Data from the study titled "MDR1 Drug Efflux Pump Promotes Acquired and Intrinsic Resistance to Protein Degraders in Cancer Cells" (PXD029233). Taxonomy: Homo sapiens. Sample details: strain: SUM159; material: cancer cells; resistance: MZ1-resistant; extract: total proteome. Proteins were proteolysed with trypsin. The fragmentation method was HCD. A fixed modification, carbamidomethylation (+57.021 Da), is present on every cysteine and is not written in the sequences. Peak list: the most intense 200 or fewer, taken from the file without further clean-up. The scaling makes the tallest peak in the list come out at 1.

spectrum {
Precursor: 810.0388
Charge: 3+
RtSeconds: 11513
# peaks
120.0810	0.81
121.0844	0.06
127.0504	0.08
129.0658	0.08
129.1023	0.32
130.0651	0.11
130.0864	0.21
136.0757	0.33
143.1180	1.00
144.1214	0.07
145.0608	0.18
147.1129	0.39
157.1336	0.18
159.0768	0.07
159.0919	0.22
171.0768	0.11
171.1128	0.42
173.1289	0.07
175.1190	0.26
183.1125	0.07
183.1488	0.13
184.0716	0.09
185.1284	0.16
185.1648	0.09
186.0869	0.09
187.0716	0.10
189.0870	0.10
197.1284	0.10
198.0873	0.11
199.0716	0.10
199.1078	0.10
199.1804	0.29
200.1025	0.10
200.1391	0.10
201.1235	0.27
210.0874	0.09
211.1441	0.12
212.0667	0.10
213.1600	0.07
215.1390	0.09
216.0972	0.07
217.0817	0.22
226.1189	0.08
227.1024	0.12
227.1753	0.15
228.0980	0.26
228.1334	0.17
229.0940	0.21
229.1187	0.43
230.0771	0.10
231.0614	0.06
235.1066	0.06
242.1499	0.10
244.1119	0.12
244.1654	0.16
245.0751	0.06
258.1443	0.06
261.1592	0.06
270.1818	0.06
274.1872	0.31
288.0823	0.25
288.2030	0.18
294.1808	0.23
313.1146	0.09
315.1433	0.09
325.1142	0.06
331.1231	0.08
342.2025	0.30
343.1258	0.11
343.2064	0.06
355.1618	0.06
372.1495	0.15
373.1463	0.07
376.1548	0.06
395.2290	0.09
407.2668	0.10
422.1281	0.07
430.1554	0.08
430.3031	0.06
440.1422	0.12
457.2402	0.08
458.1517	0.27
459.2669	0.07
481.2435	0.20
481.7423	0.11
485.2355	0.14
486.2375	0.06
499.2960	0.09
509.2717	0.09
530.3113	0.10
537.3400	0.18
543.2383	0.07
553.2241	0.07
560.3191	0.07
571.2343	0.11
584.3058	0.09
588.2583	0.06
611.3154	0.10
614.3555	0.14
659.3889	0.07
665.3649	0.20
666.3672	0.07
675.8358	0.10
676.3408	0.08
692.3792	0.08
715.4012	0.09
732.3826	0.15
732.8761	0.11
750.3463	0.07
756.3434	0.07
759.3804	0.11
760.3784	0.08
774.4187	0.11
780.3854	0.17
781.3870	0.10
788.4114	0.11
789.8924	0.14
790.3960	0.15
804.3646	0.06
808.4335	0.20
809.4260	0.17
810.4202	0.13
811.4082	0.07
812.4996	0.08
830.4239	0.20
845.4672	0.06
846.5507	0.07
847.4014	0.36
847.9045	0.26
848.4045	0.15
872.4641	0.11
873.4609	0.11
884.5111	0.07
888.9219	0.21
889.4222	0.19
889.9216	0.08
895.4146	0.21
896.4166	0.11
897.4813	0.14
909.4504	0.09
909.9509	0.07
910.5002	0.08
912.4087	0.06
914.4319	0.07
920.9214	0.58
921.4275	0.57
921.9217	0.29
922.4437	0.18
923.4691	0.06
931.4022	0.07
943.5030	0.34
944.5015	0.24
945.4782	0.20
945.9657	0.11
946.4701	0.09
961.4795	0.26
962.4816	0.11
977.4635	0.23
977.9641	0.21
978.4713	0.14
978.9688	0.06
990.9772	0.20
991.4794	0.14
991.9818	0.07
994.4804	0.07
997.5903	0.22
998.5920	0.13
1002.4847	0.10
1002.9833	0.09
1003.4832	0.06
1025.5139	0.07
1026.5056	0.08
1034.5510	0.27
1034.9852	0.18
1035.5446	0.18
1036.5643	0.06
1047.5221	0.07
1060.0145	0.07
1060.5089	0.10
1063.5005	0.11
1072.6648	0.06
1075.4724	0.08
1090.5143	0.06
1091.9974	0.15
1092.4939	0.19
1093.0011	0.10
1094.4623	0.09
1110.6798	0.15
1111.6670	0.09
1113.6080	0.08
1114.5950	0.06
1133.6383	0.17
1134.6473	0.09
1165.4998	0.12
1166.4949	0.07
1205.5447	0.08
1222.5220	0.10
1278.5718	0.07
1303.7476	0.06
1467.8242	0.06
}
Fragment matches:
mz,ion
120.0810,imm F
920.9214,y16^2+
921.4275,y16^2+ 13C
147.1129,y1
847.4014,y15^2+
129.1023,y1-H2O
921.9217,y16^2+ 13C2
458.1517,b5-NH3
847.9045,y15^2+ 13C
228.0980,b3-H2O
288.0823,int. DDG
294.1808,y2
977.4635,y17^2+
888.9219,y16-CH4SO^2+
977.9641,y17^2+ 13C
130.0864,y1-NH3
895.4146,y8
665.3649,y6
889.4222,y16-CH4SO^2+ 13C
1092.4939,y19^2+ 13C
145.0608,b2
780.3854,y7
848.4045,y15^2+ 13C2
732.3826,y13^2+
1091.9974,y19^2+
790.3960,y14^2+ 13C
978.4713,y17^2+ 13C2
789.8924,y14^2+
571.2343,b6-NH3
896.4166,y8 13C
343.1258,b4-H2O
675.8358,y12^2+
781.3870,y7 13C
1093.0011,y19^2+ 13C2
611.3154,y11^2+
313.1146,int. TDN-H2O
509.2717,y4
395.2290,y3
676.3408,y12^2+ 13C
889.9216,y16-CH4SO^2+ 13C2
127.0504,b2-H2O
331.1231,int. TDN
994.4804,y9
666.3672,y6 13C
376.1548,int. LM(ox)D
588.2583,b6
912.4087,y16-NH3^2+
121.0844,imm F 13C
804.3646,p-NH3^3+
978.9688,y17^2+ 13C3
Possible sequences:
1) GSTDNLM(ox)DDIERAVDDGVNTFK, almost certain, 99%
Formula: C99H158N28O41S; Monoisotopic mass: 2427.0860 Da; Error: +3.5 ppm; Explained intensity: 33%; Backbone bonds with an ion: 17 of 21; Organism: Homo sapiens
Probably mixed in: ALFARPDLLLLDEPTNM(ox)LDVR/3 at m/z 810.10, with y1 175.1190, b2 185.1284, y2 274.1872, y8 961.4795, y9 1090.5143, y10 1205.5447, b13 1467.8242